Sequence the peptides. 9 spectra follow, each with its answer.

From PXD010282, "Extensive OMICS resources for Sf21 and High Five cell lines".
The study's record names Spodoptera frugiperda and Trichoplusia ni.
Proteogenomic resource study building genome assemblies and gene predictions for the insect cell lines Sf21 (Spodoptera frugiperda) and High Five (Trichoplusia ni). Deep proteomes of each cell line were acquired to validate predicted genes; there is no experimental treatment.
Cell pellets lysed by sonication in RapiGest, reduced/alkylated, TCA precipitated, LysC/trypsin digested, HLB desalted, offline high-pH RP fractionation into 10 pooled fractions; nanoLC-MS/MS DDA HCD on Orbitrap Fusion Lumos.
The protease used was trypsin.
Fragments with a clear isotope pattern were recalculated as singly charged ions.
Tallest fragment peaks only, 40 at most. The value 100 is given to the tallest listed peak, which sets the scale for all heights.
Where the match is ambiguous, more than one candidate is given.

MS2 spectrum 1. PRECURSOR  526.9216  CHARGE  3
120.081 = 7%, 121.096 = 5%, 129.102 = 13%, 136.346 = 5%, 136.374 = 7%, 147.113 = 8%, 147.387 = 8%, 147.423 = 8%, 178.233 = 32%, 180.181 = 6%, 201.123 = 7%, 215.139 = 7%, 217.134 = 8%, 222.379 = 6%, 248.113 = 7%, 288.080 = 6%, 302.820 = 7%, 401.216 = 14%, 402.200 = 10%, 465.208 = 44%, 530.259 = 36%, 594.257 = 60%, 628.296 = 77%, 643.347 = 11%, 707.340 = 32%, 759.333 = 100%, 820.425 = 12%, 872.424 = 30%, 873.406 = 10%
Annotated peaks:
ion	m/z
y1-H2O	129.102
y1	147.113
y4-CH4SO	401.216
b4	402.200
y4	465.208
y5-CH4SO	530.259
y5	594.257
b6	628.296
y6-CH4SO	643.347
y6	707.340
b7	759.333
y7	820.425
b8	872.424
Ranked matches:
- SKADPEMLLEGNM[+15.9949]K: very strong, 99%
Cleavages seen: 7 of 13 | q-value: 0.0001 | Source protein: Guanine nucleotide-binding protein-like 3 homolog (LOC113502427, A0A7E5WGH2) | Residues whose order the peaks leave open: S1-D4, P5-E6, G11-M13

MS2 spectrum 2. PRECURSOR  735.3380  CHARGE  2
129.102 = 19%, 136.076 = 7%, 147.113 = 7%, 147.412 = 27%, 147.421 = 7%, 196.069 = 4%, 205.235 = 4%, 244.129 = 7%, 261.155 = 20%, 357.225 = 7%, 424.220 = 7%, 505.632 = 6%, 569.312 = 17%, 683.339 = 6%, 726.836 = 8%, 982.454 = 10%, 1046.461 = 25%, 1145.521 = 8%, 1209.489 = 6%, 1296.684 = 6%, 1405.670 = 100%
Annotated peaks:
ion	m/z
y1-H2O	129.102
imm(Y)	136.076
y1	147.113
y2-NH3	244.129
y2	261.155
b3	357.225
y3	424.220
b5	569.312
b9	1046.461
b10-CH4SO	1145.521
Ranked matches:
- SIRPDNM[+15.9949]SEYNK: very strong, 99%
Cleavages seen: 5 of 11 | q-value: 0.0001 | Residues whose order the peaks leave open: S1-R3, P4-D5, N6-E9

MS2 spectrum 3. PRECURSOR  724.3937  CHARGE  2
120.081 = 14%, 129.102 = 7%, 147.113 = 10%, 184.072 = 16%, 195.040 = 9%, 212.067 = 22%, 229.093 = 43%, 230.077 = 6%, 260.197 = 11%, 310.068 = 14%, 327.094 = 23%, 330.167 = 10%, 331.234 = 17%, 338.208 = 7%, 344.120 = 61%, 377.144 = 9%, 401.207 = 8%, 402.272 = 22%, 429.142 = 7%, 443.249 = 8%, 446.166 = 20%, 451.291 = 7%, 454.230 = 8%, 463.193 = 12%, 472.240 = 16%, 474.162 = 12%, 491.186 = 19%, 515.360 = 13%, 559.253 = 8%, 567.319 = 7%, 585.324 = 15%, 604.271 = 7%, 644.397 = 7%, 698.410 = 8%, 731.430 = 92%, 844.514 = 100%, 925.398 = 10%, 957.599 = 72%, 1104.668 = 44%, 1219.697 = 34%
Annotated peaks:
ion	m/z
imm(F)	120.081
y1-H2O	129.102
y1	147.113
b2-NH3	212.067
b2	229.093
int ND	230.077
y2	260.197
b3-NH3	327.094
int ISE	330.167
y3	331.234
b3	344.120
int NDF	377.144
int SEIA	401.207
y4	402.272
int LISE	443.249
a4	463.193
b4-NH3	474.162
b4	491.186
y5	515.360
b5	604.271
y6	644.397
y7	731.430
y8	844.514
y9	957.599
y10	1104.668
y11	1219.697
Ranked matches:
- NNDFLISEIAALK: very strong, 99%
Cleavages seen: 11 of 12 | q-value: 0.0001 | Residues whose order the peaks leave open: none

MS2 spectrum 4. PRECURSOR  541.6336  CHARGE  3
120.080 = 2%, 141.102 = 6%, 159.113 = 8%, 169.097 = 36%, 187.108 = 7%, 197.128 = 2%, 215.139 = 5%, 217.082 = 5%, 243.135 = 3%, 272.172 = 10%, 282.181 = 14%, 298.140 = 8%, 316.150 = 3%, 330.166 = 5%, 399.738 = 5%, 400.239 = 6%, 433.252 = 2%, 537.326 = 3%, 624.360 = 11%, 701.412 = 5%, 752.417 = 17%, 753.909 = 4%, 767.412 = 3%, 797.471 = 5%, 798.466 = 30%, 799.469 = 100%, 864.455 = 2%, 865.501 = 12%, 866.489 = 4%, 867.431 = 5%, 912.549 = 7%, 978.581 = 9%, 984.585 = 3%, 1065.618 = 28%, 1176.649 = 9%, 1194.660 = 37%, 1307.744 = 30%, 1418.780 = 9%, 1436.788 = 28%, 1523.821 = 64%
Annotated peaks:
ion	m/z
a2	159.113
b2-H2O	169.097
b2	187.108
int EL-CO	215.139
int SE	217.082
int EL	243.135
y2	272.172
b3-H2O	298.140
b3	316.150
int SEL	330.166
y7++	433.252
y4	537.326
y5	624.360
y6	752.417
y7	865.501
y8	978.581
y9	1065.618
y10-H2O	1176.649
y10	1194.660
y11	1307.744
y12-H2O	1418.780
y12	1436.788
y13	1523.821
Ranked matches:
- VSELESLLQSHKPR: very strong, 99%
Cleavages seen: 11 of 13 | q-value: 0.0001 | Source protein: Centromere-associated protein E-like isoform X1 (LOC113507252, A0A7E5X0I2) | Residues whose order the peaks leave open: H11-K12, P13-R14

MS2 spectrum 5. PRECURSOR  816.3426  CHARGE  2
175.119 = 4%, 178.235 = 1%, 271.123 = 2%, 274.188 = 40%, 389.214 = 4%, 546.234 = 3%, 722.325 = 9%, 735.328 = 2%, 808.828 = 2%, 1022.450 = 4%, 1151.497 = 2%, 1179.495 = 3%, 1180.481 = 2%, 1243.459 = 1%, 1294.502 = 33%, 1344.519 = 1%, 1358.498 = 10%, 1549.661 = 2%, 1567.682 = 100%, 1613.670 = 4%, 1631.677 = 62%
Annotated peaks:
ion	m/z
y1	175.119
b2-NH3	271.123
y2	274.188
y3	389.214
b4	546.234
y7	735.328
y10-CH4SO	1022.450
y11-CH4SO	1151.497
b12-CH4SO	1294.502
b12	1358.498
precursor	1631.677
Ranked matches:
- MREEGFM[+15.9949]SGSDDVR: strong, 90%
Cleavages seen: 5 of 13 | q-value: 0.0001 | Residues whose order the peaks leave open: M1-E4, G5-M7, S8-D11

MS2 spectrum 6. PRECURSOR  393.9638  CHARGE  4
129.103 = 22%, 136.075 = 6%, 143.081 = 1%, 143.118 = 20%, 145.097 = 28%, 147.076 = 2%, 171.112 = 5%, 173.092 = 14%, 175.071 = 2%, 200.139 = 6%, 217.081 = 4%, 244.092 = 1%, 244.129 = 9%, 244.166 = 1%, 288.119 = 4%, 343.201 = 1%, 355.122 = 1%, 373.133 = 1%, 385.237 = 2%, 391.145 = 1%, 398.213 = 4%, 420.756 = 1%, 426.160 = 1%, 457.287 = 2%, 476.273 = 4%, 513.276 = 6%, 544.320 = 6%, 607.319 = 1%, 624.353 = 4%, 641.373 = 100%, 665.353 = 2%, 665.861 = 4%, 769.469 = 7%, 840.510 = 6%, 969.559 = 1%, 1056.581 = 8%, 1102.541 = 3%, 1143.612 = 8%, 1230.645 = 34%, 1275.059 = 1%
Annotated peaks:
ion	m/z
y1-H2O	129.103
int AA	143.081
int AV-CO	143.118
a2	145.097
int SS-CO	147.076
int AV	171.112
b2	173.092
int SS	175.071
int AK	200.139
int SE	217.081
b3	244.129
y2	244.166
int SEA	288.119
b4	343.201
y7++	385.237
int SSSE	391.145
int PSGR	398.213
y8++	420.756
y4	457.287
y9-H2O++	476.273
y5	544.320
y6-NH3	624.353
y6	641.373
y7	769.469
y8	840.510
y10	1056.581
y11	1143.612
y12	1230.645
Ranked matches:
- TAAVSSSEAKPSGRPK: very strong, 99%
Cleavages seen: 11 of 15 | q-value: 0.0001 | Source protein: protein-serine/threonine phosphatase (LOC113505975, A0A7E5WWV2) | Residues whose order the peaks leave open: T1-A2, S7-E8, G13-R14, P15-K16

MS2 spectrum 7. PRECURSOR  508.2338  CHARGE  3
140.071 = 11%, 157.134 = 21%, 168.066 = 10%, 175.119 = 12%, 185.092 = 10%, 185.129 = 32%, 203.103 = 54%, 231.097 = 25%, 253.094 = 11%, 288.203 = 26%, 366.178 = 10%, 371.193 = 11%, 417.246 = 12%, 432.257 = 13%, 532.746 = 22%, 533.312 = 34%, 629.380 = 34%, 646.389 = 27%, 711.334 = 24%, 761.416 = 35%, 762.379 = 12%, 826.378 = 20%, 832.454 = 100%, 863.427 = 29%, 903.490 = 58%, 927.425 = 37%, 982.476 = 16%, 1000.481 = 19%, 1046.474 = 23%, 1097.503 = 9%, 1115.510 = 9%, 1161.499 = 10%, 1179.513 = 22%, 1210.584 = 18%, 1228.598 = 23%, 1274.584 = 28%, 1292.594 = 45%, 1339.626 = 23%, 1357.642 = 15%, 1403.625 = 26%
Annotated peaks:
ion	m/z
y1	175.119
a2	203.103
b2	231.097
y2	288.203
int LDH	366.178
y3	417.246
y8++	532.746
y6-CH4SO	762.379
y6	826.378
y7-CH4SO	863.427
y7	927.425
y8-CH4SO	1000.481
y8-H2O	1046.474
y9-CH4SO	1115.510
y9-H2O	1161.499
y9	1179.513
y10-CH4SO	1228.598
y10-H2O	1274.584
y10	1292.594
y11-CH4SO	1357.642
y11-H2O	1403.625
Ranked matches:
- TELDHTDFM[+15.9949]EIR: very strong, 99%
Cleavages seen: 8 of 11 | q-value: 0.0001 | Residues whose order the peaks leave open: T1-E2, D7-M9

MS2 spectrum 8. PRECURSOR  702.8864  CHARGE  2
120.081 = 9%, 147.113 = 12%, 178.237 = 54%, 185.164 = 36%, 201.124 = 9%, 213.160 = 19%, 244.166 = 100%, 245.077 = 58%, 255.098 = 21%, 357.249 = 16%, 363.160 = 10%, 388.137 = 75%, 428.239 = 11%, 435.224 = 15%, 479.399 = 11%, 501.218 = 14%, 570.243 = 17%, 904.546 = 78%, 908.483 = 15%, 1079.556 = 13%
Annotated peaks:
ion	m/z
imm(F)	120.081
y1	147.113
int IS	201.124
y2	244.166
int ED	245.077
b2-H2O	255.098
y3	357.249
b3	388.137
int SVTF	435.224
b4	501.218
b5-H2O	570.243
y8	904.546
Ranked matches:
- [+42.0106]-TEDISVTFIIPK: strong, 90%
Cleavages seen: 5 of 11 | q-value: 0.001 | Source protein: DNA topoisomerase 2-binding protein 1 (LOC113492968, A0A7E5VE29) | Residues whose order the peaks leave open: T1-D3, S5-I9

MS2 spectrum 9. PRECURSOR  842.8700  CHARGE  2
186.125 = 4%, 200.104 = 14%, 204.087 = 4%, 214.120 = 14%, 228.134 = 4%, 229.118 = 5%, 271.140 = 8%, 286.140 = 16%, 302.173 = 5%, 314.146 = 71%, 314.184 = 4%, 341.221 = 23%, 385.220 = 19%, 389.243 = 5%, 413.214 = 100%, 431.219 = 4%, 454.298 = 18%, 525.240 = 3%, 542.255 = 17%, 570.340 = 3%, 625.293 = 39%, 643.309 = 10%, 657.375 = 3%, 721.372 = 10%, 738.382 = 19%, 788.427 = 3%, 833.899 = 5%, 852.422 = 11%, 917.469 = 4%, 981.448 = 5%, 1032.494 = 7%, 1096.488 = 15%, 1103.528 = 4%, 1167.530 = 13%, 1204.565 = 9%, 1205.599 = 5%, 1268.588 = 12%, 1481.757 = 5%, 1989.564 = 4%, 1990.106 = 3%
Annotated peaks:
ion	m/z
b2	229.118
b3	286.140
y5-CH4SO	570.340
y6-CH4SO	657.375
y6	721.372
y7	852.422
y8	981.448
y9-CH4SO	1032.494
y9	1096.488
y10-CH4SO	1103.528
y10	1167.530
y11	1268.588
Ranked matches:
- LDGMTADEMSALM[+15.9949]QR: strong, 90%
Cleavages seen: 8 of 14 | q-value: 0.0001 | Source protein: Glycine--tRNA ligase (LOC113494610, A0A7E5VKI3) | Residues whose order the peaks leave open: L1-D2, S10-R15